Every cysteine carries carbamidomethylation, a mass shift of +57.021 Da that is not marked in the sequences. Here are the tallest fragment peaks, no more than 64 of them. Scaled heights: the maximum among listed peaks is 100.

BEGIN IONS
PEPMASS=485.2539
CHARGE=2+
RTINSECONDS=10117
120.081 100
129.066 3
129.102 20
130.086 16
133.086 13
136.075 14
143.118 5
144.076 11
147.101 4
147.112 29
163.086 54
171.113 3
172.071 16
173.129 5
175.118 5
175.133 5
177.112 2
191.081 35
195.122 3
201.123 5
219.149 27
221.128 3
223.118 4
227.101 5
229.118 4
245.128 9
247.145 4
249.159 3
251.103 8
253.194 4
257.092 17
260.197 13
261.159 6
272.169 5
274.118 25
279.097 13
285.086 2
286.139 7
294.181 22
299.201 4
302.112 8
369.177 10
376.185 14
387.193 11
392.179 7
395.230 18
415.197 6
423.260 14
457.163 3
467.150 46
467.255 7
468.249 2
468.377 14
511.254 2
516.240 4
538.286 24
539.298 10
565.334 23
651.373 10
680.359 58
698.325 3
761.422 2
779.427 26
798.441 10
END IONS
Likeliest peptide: [Carbamyl]-FVDGLTFK
Confidence: 0.99
Mods: carbamylation on the N-terminus
Calculated mass: 968.4967 Da
Matched intensity: 48%
Bonds covered: 6 of 7
Protein match: Helicase MOV-10 (MOV10, Q9HCE1)
Organism: Homo sapiens
Measured neutral mass: 968.493 Da
Residues the ladder does not order: G4-L5
Fragment annotation: imm F at 120.081, y1-H2O at 129.102, y1-NH3 at 130.086, int(GL-CO) at 143.118, y1 at 147.112, a1 at 163.086, int(GL) at 171.113, b1 at 191.081, int(DGL) at 286.139, y2 at 294.181, y3 at 395.230, y5 at 565.334, y6 at 680.359, y7-H2O at 761.422, y7 at 779.427

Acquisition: Sample: Homo sapiens. The sample: run type: fraction series; strain: HEK293; material: cells; dose: 250 µg peptide; fraction: 01. The sample was digested using trypsin. Tandem mass spectra were obtained by HCD.